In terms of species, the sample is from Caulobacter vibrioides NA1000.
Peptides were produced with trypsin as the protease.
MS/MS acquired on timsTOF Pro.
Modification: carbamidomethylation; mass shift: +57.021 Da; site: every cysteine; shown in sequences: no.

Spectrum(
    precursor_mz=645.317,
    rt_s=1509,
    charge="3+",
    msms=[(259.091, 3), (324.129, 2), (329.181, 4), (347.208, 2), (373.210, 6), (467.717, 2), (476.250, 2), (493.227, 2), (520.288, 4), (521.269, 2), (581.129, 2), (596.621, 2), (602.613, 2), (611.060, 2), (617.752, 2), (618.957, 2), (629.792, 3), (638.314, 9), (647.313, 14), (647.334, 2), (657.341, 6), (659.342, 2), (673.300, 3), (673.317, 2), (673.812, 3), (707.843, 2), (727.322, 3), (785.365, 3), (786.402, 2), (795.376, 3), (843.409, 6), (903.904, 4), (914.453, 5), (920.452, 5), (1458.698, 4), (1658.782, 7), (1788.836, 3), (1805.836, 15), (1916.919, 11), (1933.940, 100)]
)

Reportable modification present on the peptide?
Negative.

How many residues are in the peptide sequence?
17 residues in total.

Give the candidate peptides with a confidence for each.
KFAELSNETAGEHFTPR (confidence 0.99)

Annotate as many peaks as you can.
[(1933.940, "prec"), (1805.836, "y(16)"), (1658.782, "y(15)"), (843.409, "y(7)"), (657.341, "y(5)"), (914.453, "y(8)"), (520.288, "y(4)"), (329.181, "y(5)++"), (1458.698, "y(13)"), (1788.836, "y(16)-NH3"), (785.365, "y(14)-H2O++"), (629.792, "y(11)++"), (673.317, "y(12)++"), (707.843, "b(13)++"), (347.208, "b(3)"), (324.129, "int. GEH"), (476.250, "b(4)"), (786.402, "y(6)"), (659.342, "b(6)-NH3")]